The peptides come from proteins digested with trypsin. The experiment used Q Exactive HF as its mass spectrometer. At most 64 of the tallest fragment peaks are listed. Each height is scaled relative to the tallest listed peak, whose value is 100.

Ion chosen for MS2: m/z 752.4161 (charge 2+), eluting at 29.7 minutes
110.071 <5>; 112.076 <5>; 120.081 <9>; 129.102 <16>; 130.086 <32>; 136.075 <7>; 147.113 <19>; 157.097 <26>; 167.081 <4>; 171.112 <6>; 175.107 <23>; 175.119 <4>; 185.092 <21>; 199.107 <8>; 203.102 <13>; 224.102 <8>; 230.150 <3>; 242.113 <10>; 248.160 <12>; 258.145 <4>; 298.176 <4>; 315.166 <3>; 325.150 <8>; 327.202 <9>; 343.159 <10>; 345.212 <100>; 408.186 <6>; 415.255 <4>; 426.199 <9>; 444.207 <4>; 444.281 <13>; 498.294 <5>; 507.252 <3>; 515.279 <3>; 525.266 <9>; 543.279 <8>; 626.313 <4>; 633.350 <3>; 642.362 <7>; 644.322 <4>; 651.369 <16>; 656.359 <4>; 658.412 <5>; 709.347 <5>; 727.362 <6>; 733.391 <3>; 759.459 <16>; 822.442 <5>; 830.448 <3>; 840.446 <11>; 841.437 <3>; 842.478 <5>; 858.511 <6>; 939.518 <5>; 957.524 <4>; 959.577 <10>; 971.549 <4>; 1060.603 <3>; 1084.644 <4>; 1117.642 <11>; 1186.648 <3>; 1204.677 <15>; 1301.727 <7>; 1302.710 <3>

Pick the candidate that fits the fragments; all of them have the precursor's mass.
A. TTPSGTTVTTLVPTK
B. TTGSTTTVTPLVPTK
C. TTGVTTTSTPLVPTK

It's A: TTPSGTTVTTLVPTK. Matched b and y fragment ions: 13 for A, 7 for B and 7 for C.

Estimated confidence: 0.99
Annotation:
| m/z | ion |
|---|---|
| 129.102 | y1-18 |
| 130.086 | y1-17 |
| 147.113 | y1 |
| 171.112 | internal TP-28 |
| 175.107 | a2 |
| 185.092 | b2-18 |
| 199.107 | internal TP |
| 203.102 | b2 |
| 224.102 | internal PSG-18 |
| 230.150 | y2-18 |
| 242.113 | internal PSG |
| 248.160 | y2 |
| 298.176 | internal VPT |
| 327.202 | y3-18 |
| 343.159 | internal TPSG |
| 345.212 | y3 |
| 415.255 | internal VTTL |
| 426.199 | b5-18 |
| 444.207 | b5 |
| 444.281 | y4 |
| 543.279 | internal PSGTTV |
| 642.362 | y13-18^2 |
| 651.369 | y13^2 |
| 658.412 | y6 |
| 727.362 | b8-18 |
| 759.459 | y7 |
| 959.577 | y9 |
| 1117.642 | y11 |
| 1204.677 | y12 |
| 1301.727 | y13 |